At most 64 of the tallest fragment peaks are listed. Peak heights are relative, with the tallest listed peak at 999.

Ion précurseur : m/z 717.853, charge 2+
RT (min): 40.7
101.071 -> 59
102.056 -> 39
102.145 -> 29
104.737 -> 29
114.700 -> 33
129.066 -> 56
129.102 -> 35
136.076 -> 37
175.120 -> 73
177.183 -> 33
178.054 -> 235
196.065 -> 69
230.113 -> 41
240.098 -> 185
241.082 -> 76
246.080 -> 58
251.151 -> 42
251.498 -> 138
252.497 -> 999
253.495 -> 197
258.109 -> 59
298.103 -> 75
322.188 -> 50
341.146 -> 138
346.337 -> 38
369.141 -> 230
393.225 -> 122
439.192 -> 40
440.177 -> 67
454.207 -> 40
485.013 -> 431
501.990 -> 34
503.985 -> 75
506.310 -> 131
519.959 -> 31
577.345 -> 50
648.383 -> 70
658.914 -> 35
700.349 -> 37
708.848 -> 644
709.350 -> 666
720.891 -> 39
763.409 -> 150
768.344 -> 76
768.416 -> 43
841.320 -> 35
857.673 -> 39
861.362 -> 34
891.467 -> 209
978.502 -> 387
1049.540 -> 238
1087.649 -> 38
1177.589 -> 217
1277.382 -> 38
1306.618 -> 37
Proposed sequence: QEGAASQDAALAFR
Confidence: 0.99
Mods: none
Calculated mass: 1433.6899 Da
Taxon: Homo sapiens
Measured neutral mass: 1433.691 Da
Residues the ladder does not order: Q1-E2, G3-A4
Fragment ions: 175.120 -> y1+ | 322.188 -> y2+ | 393.225 -> y3+ | 506.310 -> y4+ | 577.345 -> y5+ | 648.383 -> y6+ | 763.409 -> y7+ | 891.467 -> y8+ | 978.502 -> y9+ | 1049.540 -> y10+ | 1177.589 -> y12+ | 258.109 -> b2+ | 240.098 -> b2-H2O+ | 241.082 -> b2-NH3+ | 298.103 -> b3-NH3+ | 369.141 -> b4-NH3+ | 439.192 -> b5-H2O+ | 440.177 -> b5-NH3+ | 101.071 -> a1+ | 230.113 -> a2+ | 708.848 -> prec-H2O++ | 129.066 -> GA internal | 102.056 -> immonium E | 709.350 -> prec-H2O++ isotope

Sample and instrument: Origin (species): Homo sapiens. Sample details: strain: U2OS; material: cells; method: Q Exactive HF; fraction: F1. The digest was prepared with trypsin. Tandem mass spectra were obtained by HCD.